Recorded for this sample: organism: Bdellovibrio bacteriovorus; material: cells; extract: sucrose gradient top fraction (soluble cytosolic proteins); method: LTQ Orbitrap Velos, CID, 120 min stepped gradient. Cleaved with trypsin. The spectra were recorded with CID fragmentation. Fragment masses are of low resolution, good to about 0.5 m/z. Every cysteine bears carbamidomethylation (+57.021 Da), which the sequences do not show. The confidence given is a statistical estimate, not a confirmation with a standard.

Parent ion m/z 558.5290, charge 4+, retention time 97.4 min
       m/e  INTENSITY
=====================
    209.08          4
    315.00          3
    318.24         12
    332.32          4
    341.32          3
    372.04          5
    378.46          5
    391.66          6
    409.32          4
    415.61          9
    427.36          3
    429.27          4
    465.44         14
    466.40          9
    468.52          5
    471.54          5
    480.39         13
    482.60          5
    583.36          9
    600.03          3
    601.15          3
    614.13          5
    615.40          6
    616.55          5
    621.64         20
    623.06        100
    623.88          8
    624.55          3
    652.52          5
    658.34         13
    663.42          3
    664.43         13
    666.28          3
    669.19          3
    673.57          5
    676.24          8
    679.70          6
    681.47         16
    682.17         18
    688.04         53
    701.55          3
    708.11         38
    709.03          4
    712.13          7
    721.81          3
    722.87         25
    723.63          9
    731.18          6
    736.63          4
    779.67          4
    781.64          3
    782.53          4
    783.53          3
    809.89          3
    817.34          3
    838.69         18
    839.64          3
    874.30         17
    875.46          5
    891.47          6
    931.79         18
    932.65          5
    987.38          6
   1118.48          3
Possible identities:
* GIAQDAGGM[Oxidation]GLMIAFTPHDGKK [0.99]
Modifications: oxidation on M9; Molecular formula: C96H155N27O30S2; Intensity explained: 57%; Bonds covered: 13 of 21; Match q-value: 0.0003; Measured neutral mass: 2230.087 Da; Order taken from the database: G1-I2, A3-Q4, D5-A6, I13-A14, P17-D19, G20-K22
Peak annotations:
332.32: y3+
415.61: y11+++
429.27: y4-H2O+
465.44: y8++
621.64: y18+++
623.06: y11++
664.43: y6-NH3+ or y19+++
681.47: y6+
688.04: y20+++
708.11: y13++
781.64: y14++
782.53: y7+
809.89: y15++
817.34: b9+
838.69: y16++
874.30: b10+
875.46: b10+ M+1
931.79: y18++
987.38: b11+
1118.48: b12+